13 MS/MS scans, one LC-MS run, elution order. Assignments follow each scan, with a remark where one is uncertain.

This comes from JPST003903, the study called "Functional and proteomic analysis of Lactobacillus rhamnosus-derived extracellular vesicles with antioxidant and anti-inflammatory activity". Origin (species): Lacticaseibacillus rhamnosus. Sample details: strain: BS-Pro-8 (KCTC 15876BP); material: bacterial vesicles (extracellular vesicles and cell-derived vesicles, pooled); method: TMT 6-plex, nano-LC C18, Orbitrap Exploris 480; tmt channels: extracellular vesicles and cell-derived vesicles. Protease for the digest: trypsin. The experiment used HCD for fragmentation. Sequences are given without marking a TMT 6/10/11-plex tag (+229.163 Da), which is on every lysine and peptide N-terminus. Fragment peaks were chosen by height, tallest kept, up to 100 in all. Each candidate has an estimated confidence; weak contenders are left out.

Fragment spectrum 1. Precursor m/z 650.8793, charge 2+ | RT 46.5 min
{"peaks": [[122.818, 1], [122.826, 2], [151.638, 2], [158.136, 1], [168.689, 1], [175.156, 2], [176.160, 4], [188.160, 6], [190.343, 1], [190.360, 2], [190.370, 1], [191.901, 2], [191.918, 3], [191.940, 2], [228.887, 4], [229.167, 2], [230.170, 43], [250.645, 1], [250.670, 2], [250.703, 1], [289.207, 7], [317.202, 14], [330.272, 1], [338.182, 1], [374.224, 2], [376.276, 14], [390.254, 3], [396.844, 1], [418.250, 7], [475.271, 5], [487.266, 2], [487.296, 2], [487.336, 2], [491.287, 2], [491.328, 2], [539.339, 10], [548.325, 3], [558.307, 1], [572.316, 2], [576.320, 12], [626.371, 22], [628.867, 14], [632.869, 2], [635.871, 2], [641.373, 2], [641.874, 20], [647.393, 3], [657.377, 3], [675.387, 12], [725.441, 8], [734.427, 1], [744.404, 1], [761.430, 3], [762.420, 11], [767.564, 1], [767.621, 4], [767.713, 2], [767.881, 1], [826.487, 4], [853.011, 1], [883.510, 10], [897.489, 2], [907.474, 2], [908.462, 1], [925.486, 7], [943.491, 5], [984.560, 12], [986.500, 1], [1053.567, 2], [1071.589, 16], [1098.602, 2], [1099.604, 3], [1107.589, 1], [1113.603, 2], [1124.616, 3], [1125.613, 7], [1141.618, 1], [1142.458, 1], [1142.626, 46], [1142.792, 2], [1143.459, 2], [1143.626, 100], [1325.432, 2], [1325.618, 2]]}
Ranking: {"STGTVSYK": "near certain"}
Theoretical neutral mass: 1299.7440 Da
Cleavage: one end was not made by the enzyme
Marked peaks: 230.170 [intact tag] | 289.207 [a1] | 317.202 [b1] | 376.276 [y1] | 390.254 [a2] | 418.250 [b2] | 475.271 [b3] | 539.339 [y2] | 548.325 [a4] | 558.307 [b4-H2O] | 576.320 [b4] | 626.371 [y3] | 641.874 [precursor-H2O++] | 647.393 [a5] | 657.377 [b5-H2O] | 675.387 [b5] | 725.441 [y4] | 734.427 [a6] | 744.404 [b6-H2O] | 762.420 [b6] | 826.487 [y5] | 883.510 [y6] | 897.489 [a7] | 907.474 [b7-H2O] | 925.486 [b7] | 984.560 [y7]

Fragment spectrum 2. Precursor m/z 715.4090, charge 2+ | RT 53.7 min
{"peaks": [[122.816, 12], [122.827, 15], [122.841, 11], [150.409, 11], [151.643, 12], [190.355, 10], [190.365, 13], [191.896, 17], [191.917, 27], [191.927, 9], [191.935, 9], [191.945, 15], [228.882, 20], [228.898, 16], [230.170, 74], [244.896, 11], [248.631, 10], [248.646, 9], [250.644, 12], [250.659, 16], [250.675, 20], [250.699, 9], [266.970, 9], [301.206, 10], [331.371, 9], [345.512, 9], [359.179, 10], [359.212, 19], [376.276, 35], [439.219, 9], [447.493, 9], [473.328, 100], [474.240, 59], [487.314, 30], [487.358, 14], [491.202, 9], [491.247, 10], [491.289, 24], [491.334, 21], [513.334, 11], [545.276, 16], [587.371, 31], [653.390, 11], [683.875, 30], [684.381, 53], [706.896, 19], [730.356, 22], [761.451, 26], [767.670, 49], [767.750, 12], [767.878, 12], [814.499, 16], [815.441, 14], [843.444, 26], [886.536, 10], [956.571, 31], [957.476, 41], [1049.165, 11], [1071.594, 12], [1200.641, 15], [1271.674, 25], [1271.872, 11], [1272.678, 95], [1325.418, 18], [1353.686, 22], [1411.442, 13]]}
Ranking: {"EDAAGGINPK": "near certain"}
Theoretical neutral mass: 1428.7978 Da
Cleavage: one end was not made by the enzyme
Marked peaks: 230.170 [intact tag] | 359.212 [b1] | 376.276 [y1] | 473.328 [y2] | 474.240 [b2] | 545.276 [b3] | 587.371 [y3] | 706.896 [precursor-NH3++] | 730.356 [b6] | 814.499 [y6] | 815.441 [a7] | 843.444 [b7] | 956.571 [y8] | 957.476 [b8] | 1071.594 [y9]

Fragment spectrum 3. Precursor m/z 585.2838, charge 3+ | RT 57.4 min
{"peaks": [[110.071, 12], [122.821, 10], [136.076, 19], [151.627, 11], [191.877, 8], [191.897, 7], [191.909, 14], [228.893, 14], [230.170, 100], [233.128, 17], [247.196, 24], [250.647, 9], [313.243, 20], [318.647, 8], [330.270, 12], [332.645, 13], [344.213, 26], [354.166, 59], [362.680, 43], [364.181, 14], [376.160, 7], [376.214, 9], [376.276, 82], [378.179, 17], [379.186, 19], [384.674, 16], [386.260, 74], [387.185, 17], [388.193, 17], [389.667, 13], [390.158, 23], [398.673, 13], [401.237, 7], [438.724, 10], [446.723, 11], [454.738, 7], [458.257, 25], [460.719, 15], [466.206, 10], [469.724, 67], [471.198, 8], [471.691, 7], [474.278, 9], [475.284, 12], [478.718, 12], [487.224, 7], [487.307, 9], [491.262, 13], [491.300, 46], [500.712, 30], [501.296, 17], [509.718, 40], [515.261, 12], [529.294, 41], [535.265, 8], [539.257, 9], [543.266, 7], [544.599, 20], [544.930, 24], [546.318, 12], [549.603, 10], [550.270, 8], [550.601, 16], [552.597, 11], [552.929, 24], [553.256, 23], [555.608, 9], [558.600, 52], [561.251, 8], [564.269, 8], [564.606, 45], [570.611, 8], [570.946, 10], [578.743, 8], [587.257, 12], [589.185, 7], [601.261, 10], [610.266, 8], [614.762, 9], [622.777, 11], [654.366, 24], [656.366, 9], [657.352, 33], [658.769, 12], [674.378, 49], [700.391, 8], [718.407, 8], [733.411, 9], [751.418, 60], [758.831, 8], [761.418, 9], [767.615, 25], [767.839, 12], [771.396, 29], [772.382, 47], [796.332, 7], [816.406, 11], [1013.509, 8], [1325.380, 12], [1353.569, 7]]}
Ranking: no confident match

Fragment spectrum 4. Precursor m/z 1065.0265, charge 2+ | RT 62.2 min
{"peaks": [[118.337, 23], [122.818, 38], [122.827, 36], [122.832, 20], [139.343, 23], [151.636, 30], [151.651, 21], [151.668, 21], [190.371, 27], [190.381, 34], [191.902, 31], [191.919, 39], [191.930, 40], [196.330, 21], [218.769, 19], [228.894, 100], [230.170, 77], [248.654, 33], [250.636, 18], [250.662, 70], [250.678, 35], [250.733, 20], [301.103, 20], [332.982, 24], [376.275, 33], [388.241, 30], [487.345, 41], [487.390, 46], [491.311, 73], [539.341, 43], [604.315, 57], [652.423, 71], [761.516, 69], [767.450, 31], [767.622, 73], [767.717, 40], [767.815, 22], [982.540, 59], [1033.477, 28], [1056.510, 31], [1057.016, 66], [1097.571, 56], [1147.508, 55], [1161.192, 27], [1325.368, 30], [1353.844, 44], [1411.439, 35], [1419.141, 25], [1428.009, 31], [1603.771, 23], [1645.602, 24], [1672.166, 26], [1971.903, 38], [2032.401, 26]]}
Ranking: {"SASEQNADN(+0.98)SQDLYK": "very likely"}
Theoretical neutral mass: 2128.0326 Da
Protein's organism: Lacticaseibacillus rhamnosus
Marked peaks: 230.170 [intact tag] | 376.275 [y1] | 388.241 [b2] | 539.341 [y2] | 604.315 [b4] | 652.423 [y3] | 767.450 [y4] | 982.540 [y6] | 1056.510 [precursor-NH3++] | 1057.016 [precursor-NH3++ 13C] | 1097.571 [y7] | 1147.508 [b9]

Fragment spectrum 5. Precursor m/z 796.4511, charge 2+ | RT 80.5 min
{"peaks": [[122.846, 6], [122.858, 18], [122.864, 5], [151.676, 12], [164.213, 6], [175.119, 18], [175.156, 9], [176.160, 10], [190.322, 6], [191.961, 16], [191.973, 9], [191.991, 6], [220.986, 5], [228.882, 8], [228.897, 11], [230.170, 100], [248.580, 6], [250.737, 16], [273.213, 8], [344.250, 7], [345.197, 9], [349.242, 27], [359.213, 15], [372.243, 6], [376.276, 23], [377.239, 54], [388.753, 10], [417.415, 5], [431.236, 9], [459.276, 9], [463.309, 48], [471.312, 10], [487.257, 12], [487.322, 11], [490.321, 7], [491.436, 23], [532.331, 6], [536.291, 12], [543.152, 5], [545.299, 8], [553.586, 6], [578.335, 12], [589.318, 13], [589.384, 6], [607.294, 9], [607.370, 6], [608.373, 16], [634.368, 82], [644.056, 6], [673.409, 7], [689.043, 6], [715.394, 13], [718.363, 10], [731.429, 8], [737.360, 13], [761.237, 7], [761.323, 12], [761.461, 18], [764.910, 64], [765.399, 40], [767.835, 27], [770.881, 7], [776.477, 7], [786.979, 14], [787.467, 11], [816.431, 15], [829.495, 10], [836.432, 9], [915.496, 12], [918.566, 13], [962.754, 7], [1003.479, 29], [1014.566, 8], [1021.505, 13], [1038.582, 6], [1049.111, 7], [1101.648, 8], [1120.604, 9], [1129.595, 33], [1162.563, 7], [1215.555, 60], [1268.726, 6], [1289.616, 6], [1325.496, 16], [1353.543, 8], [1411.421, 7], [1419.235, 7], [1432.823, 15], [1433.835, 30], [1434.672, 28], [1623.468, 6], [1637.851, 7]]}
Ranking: {"ELGATDVVN(+0.98)SK": "very likely"}
Theoretical neutral mass: 1590.8870 Da
Protein's organism: Lacticaseibacillus rhamnosus
Marked peaks: 230.170 [intact tag] | 359.213 [b1] | 376.276 [y1] | 463.309 [y2] | 578.335 [y3] | 776.477 [y5] | 816.431 [b6] | 915.496 [b7] | 1014.566 [b8] | 1120.604 [y9] | 1129.595 [b9]

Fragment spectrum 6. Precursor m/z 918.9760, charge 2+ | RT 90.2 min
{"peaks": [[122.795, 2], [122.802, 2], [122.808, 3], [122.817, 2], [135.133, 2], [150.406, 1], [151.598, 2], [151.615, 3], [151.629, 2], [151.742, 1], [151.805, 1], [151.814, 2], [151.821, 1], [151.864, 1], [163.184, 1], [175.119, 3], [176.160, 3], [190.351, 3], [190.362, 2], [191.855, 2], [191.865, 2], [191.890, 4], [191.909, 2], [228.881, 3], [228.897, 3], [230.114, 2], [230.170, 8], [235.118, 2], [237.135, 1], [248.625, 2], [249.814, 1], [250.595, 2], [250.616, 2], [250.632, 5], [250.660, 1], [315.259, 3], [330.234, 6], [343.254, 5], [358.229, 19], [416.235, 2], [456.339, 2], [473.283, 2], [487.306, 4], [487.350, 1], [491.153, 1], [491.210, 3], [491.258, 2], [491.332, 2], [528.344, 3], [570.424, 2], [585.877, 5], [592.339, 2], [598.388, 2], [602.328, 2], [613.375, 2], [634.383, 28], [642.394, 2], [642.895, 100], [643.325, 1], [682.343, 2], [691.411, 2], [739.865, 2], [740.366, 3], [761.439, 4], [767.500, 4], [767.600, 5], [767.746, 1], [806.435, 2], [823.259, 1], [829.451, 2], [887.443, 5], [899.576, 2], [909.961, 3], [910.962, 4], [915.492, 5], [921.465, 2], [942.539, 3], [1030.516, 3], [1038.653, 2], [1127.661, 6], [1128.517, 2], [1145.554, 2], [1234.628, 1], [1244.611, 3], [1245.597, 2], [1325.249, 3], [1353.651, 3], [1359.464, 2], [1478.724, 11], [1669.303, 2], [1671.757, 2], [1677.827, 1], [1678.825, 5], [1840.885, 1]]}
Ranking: {"QPHVDDLAEELANR as its M+1 isotope": "near certain"}
Theoretical neutral mass: 1834.9376 Da
Marked peaks: 175.119 [y1] | 230.170 [intact tag] | 330.234 [a1] | 358.229 [b1] | 473.283 [y4] | 592.339 [b3] | 602.328 [y5] | 682.343 [b10++] | 691.411 [b4] | 739.865 [y13++] | 740.366 [y13++ 13C] | 806.435 [b5] | 909.961 [precursor-NH3++] | 915.492 [y8] | 921.465 [b6] | 1030.516 [y9] | 1128.517 [y10-NH3] | 1145.554 [y10] | 1234.628 [b9] | 1244.611 [y11] | 1478.724 [y13]

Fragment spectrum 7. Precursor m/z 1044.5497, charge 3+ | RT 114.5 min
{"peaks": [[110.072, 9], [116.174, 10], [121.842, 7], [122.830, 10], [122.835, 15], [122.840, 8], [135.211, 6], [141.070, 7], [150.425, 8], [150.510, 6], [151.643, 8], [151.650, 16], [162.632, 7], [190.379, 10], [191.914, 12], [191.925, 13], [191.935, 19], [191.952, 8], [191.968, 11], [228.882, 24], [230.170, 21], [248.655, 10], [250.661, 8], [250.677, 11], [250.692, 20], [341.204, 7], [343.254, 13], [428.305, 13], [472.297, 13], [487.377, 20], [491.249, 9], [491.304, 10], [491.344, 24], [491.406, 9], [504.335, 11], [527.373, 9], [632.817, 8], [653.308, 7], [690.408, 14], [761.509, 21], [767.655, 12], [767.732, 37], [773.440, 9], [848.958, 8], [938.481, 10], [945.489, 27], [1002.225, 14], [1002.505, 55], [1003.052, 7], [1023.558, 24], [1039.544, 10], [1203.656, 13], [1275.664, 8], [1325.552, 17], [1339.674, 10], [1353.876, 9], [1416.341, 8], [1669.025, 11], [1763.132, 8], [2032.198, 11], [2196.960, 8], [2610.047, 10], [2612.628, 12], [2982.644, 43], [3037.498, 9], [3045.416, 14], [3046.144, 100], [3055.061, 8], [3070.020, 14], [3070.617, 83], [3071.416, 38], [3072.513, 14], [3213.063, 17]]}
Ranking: {"IEQVGYVTEKDVPEM(+15.99)IDRDYTR as its M+1 isotope": "toss-up"}
Marked peaks: 230.170 [intact tag] | 343.254 [b1] | 472.297 [b2] | 938.481 [y7] | 1023.558 [b14++]

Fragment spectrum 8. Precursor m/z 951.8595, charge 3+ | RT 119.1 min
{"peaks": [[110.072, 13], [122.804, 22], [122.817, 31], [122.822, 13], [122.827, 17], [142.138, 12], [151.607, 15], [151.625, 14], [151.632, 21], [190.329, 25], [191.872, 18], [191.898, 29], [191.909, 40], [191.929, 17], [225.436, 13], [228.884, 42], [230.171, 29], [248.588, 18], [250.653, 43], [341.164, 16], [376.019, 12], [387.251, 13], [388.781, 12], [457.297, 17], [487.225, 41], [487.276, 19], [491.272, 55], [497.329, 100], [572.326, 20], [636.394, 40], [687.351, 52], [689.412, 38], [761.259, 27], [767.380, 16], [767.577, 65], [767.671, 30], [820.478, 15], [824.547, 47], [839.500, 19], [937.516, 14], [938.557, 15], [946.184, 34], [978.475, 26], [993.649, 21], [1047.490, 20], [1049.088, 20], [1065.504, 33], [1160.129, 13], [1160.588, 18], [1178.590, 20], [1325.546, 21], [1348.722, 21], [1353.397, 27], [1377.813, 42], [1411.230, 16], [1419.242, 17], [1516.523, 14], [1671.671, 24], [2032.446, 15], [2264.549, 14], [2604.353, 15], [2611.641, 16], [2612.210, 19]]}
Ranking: {"NLDDYQSIINAPTADKPYK": "near certain"}
Theoretical neutral mass: 2852.5529 Da
Cleavage: one end was not made by the enzyme
Marked peaks: 230.171 [intact tag] | 457.297 [b2] | 497.329 [y4++] | 572.326 [b3] | 636.394 [y3] | 687.351 [b4] | 689.412 [y8++] | 938.557 [y13++] | 946.184 [precursor-NH3+++] | 978.475 [b6] | 993.649 [y4] | 1047.490 [b7-H2O] | 1065.504 [b7] | 1160.588 [b8-H2O] | 1178.590 [b8] | 1377.813 [y8]

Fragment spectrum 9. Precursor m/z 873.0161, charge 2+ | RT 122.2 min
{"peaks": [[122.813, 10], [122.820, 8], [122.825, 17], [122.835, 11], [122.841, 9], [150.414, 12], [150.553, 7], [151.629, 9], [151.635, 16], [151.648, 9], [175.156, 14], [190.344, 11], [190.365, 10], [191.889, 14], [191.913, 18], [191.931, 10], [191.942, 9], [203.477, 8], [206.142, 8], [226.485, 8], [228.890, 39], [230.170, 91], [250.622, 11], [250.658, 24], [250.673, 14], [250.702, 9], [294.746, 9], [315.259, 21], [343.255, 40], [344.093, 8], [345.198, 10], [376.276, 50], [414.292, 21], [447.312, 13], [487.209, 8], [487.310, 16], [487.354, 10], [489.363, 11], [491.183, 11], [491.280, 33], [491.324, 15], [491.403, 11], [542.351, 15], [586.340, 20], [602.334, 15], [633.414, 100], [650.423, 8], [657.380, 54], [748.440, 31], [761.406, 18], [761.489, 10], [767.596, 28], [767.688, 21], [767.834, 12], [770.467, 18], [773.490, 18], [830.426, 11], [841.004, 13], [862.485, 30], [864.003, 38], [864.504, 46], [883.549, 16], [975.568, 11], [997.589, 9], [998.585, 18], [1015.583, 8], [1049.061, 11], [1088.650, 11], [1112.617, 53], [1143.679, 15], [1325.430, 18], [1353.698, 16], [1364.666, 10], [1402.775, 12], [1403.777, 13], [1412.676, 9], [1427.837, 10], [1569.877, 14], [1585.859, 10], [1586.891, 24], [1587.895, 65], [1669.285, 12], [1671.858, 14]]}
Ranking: {"IAQDLLNN(+0.98)GSLK": "near certain"}
Theoretical neutral mass: 1744.0136 Da
Marked peaks: 230.170 [intact tag] | 315.259 [a1] | 343.255 [b1] | 376.276 [y1] | 414.292 [b2] | 489.363 [y2] | 542.351 [b3] | 633.414 [y4] | 657.380 [b4] | 748.440 [y5] | 770.467 [b5] | 862.485 [y6] | 864.003 [precursor-H2O++] | 864.504 [precursor-NH3++] | 883.549 [b6] | 975.568 [y7] | 997.589 [b7] | 1088.650 [y8] | 1112.617 [b8] | 1402.775 [y11] | 1403.777 [y11 13C]

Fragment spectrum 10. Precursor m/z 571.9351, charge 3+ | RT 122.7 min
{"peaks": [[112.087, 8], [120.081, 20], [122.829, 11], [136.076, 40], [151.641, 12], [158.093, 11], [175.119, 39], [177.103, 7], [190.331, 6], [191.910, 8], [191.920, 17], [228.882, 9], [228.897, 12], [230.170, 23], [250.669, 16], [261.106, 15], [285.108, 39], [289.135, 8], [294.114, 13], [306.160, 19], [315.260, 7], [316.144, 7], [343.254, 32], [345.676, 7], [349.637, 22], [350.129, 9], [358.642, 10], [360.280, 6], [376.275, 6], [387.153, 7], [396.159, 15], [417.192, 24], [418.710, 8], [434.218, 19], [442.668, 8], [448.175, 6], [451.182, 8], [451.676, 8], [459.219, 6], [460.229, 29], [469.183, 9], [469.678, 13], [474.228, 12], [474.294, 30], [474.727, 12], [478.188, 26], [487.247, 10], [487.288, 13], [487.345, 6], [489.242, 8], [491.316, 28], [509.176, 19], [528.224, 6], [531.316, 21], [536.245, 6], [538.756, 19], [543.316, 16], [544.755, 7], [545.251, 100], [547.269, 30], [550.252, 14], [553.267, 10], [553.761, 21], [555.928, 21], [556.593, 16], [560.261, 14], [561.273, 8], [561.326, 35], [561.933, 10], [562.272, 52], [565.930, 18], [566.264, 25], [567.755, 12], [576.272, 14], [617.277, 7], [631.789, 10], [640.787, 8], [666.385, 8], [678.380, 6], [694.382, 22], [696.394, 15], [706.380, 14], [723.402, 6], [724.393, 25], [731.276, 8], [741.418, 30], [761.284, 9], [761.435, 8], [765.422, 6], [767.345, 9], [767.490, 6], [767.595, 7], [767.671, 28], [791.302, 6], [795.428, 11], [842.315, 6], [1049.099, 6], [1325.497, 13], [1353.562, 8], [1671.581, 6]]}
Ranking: {"LMSYAQGFEQMR with an aluminium ion in place of three protons (+23.958 Da) (unlocalised)": "very likely"}
Protein's organism: Lacticaseibacillus rhamnosus
Marked peaks: 112.087 [imm R-NH3] | 120.081 [imm F] | 136.076 [imm Y] | 158.093 [y1-NH3] | 175.119 [y1] | 230.170 [intact tag] | 285.108 [y4-H2O++] | 289.135 [y2-NH3] | 294.114 [y4++] | 306.160 [y2] | 315.260 [a1] | 343.254 [b1] | 358.642 [y5-H2O++] | 387.153 [y6-H2O++] | 396.159 [y6++] | 417.192 [y3-NH3] | 434.218 [y3] | 451.182 [y7-H2O++] | 451.676 [y7-NH3++] | 474.294 [b2] | 543.316 [b3-H2O] | 561.326 [b3] | 565.930 [precursor-H2O+++] | 566.264 [precursor-NH3+++] | 696.394 [a4] | 706.380 [b4-H2O] | 724.393 [b4] | 791.302 [y6] | 795.428 [b5]

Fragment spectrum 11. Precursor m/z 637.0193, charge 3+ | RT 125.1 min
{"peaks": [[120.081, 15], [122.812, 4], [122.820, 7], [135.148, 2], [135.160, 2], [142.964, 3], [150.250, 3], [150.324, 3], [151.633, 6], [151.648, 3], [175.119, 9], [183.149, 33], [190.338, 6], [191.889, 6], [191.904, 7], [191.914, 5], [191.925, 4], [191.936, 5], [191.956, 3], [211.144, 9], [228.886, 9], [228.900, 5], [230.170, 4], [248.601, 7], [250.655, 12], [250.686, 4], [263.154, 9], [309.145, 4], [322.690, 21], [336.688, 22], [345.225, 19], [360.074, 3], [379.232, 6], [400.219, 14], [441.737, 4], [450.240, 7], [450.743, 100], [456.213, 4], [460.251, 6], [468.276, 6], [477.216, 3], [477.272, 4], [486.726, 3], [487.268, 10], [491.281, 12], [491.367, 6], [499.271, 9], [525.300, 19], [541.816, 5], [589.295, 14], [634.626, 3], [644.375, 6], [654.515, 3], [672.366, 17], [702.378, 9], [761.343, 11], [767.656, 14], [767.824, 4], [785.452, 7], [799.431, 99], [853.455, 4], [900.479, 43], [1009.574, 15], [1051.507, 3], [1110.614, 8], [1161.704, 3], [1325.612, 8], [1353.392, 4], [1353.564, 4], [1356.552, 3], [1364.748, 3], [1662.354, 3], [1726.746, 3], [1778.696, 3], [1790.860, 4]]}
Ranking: {"THGFLDPIPIEDIGR": "near certain"}
Theoretical neutral mass: 1908.0308 Da
Protein's organism: Lacticaseibacillus rhamnosus
Cleavage: one end was not made by the enzyme
Marked peaks: 120.081 [imm F] | 175.119 [y1] | 183.149 [PI-CO internal] | 211.144 [PI internal] | 230.170 [intact tag] | 263.154 [b3++] | 336.688 [b4++] | 345.225 [y3] | 400.219 [y7++] | 441.737 [b6-H2O++] | 450.743 [b6++] | 460.251 [y4] | 468.276 [b2] | 499.271 [b7++] | 525.300 [b3] | 589.295 [y5] | 644.375 [a4] | 672.366 [b4] | 702.378 [y6] | 785.452 [b5] | 799.431 [y7] | 900.479 [b6] | 1009.574 [y9] | 1110.614 [b8]

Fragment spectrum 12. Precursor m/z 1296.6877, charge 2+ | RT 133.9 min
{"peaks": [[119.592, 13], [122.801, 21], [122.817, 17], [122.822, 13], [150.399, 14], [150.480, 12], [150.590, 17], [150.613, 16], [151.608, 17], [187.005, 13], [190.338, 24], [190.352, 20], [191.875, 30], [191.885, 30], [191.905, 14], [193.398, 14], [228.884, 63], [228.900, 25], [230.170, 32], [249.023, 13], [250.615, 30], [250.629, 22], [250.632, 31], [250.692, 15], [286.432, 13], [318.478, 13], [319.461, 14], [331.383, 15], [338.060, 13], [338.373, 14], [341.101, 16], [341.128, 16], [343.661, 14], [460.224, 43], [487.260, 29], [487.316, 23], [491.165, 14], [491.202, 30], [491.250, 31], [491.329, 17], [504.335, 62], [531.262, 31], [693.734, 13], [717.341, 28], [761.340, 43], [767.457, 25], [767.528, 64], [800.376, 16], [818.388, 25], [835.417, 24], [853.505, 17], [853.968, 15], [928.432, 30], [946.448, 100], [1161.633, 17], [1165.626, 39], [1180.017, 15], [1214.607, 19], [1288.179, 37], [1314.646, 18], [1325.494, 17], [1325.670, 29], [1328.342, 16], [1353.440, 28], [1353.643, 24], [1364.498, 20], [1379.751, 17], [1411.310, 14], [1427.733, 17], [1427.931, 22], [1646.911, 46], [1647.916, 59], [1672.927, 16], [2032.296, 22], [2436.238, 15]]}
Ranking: {"DDAWTQPVATLGSSLTTDQK": "very likely"}
Theoretical neutral mass: 2591.3485 Da
Cleavage: one end was not made by the enzyme
Marked peaks: 230.170 [intact tag] | 460.224 [b2] | 504.335 [y2] | 531.262 [b3] | 717.341 [b4] | 800.376 [b5-H2O] | 818.388 [b5] | 928.432 [b6-H2O] | 946.448 [b6] | 1165.626 [y9] | 1288.179 [precursor-NH3++] | 1314.646 [b10] | 1379.751 [y11] | 1427.733 [b11] | 1646.911 [y14] | 1647.916 [y14 13C]

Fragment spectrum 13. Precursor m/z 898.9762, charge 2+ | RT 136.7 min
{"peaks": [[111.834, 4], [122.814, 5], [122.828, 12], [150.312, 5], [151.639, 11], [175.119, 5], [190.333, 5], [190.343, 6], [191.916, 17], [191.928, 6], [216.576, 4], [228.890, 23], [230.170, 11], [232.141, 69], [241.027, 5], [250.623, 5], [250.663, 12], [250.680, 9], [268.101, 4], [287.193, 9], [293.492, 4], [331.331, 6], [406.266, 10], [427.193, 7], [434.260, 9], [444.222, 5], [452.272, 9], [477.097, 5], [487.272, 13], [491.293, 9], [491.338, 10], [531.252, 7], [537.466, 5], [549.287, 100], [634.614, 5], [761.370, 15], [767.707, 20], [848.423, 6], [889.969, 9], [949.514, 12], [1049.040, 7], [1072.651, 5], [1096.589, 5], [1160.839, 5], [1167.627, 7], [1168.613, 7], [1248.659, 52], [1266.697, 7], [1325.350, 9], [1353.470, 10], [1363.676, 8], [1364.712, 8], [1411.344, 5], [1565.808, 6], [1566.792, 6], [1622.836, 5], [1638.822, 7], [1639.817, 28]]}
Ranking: {"GFN(+0.98)SLTVFAVSPDGR": "near certain"}
Theoretical neutral mass: 1795.9308 Da
Marked peaks: 175.119 [y1] | 230.170 [intact tag] | 232.141 [y2] | 287.193 [b1] | 406.266 [a2] | 427.193 [y4-NH3] | 434.260 [b2] | 444.222 [y4] | 531.252 [y5] | 549.287 [b3] | 848.423 [y8] | 889.969 [precursor-H2O++] | 949.514 [b7] | 1096.589 [b8] | 1167.627 [b9] | 1248.659 [y12] | 1266.697 [b10] | 1363.676 [y13] | 1565.808 [b13] | 1622.836 [b14]